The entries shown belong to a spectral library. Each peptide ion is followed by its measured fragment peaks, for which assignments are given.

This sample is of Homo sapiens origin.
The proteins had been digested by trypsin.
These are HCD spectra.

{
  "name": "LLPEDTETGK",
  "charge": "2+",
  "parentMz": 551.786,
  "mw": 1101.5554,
  "data": [[438.70,999,"y8 2+"],[876.40,362,"y8"],[199.18,330,"a2"],[492.88,162],[650.30,136,"y6"],[136.08,129],[779.34,124,"y7"],[187.11,122,"y2-NH3"],[227.18,102,"b2"],[129.10,95,"y1-H2O"],[891.39,94],[246.13,94],[185.17,91],[147.11,83,"y1"],[199.11,74,"int(PE-CO)"],[533.89,71],[227.10,69,"int(PE)"],[305.18,68,"y3"],[217.08,67,"int(DT)"],[245.08,57,"int(ED)"],[720.33,54],[204.13,52,"y2"],[120.08,50],[535.27,49,"y5"],[474.87,47],[130.09,45,"y1-NH3"],[274.12,40],[201.12,40],[342.13,40,"int(PED)"],[858.39,40,"y8-H2O"],[572.22,36],[625.32,35],[102.06,35,"immonium E"],[429.70,34,"y8-H2O 2+"],[403.16,33],[742.33,32],[173.13,32],[261.09,31],[213.16,31],[857.41,28],[110.07,28],[234.14,28],[167.08,25],[322.91,24],[887.36,24],[346.13,23,"int(EDT)"],[886.36,22],[181.06,22],[756.36,22],[249.16,22],[213.09,21],[491.88,19],[1004.47,19],[761.33,19,"y7-H2O"],[283.14,18],[195.08,18],[827.38,18],[186.12,18,"y2-H2O"],[673.27,18,"int(PEDTET)"],[199.07,17,"int(DT-H2O)"],[185.06,17],[328.11,17,"int(EDT-H2O)"],[215.10,17],[173.09,17],[568.92,17],[150.06,17],[310.18,16],[462.25,16],[434.23,16,"y4"],[823.37,15],[143.12,15],[185.09,15],[219.15,15],[859.40,14],[495.25,14,"y9 2+"],[185.13,14],[748.30,14],[719.35,14],[261.16,13],[268.17,13],[655.26,13],[207.11,13],[104.05,13],[183.11,13],[675.33,12],[243.13,12],[730.28,11]]
}
Confidence: 99%

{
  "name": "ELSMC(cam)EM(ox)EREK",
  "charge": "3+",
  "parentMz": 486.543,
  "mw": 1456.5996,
  "data": [[499.21,999,"y7 2+"],[608.25,749,"y9 2+"],[197.13,715],[576.25,599,"y9-CH4SO 2+"],[564.73,429,"y8 2+"],[215.14,418,"a2"],[467.21,414,"y7-CH4SO 2+"],[147.11,346,"y1"],[143.08,299],[129.10,277,"y1-H2O"],[120.08,257],[191.09,238],[185.17,205],[353.14,197],[133.04,185,"immonium C(cam)"],[532.73,167,"y8-CH4SO 2+"],[102.06,162,"a1"],[130.09,155,"y1-NH3"],[225.12,144,"b2-H2O"],[419.19,143,"y6 2+"],[349.19,141],[760.32,139],[136.08,137],[997.40,130,"y7"],[312.16,129,"b3-H2O"],[214.09,115],[219.08,106],[201.12,103],[129.07,99],[490.70,98,"y7-NH3 2+"],[458.70,96],[553.26,93],[773.37,91,"y6-CH4SO"],[310.18,90],[676.35,89],[199.18,88],[237.12,86],[933.41,84,"y7-CH4SO"],[243.13,83,"b2"],[104.05,82,"immonium M"],[666.34,81],[410.18,76,"y6-H2O 2+"],[837.38,52,"y6"],[599.24,51,"y9-H2O 2+"],[577.24,49],[435.69,48],[159.09,47],[276.16,46,"y2"],[644.34,46,"y5-CH4SO"],[249.12,46],[432.26,43,"y3"],[110.07,43],[367.20,42],[536.21,42],[478.23,41],[425.92,41],[141.07,40],[378.19,40],[480.91,40],[696.32,40],[201.09,39],[405.83,39,"y9 3+"],[258.15,37,"y2-H2O"],[379.11,36,"int(SMC(cam))"],[490.21,36,"y7-H2O 2+"],[692.33,36],[510.26,35],[170.06,35],[567.24,33],[1229.99,32],[199.07,32],[838.36,32],[312.12,32],[832.44,32],[535.25,32],[561.30,32,"y4"],[173.13,31],[290.08,30],[213.16,30],[173.09,30],[453.20,29],[1325.74,29],[709.32,29],[1105.76,28],[292.08,28],[516.23,28],[810.69,27],[1210.24,27],[149.07,26],[837.81,26],[474.87,26],[124.89,25],[547.72,25],[166.05,24],[166.87,24],[159.08,23],[250.48,23],[103.40,22],[132.08,21],[187.11,20]]
}
Confidence: 99%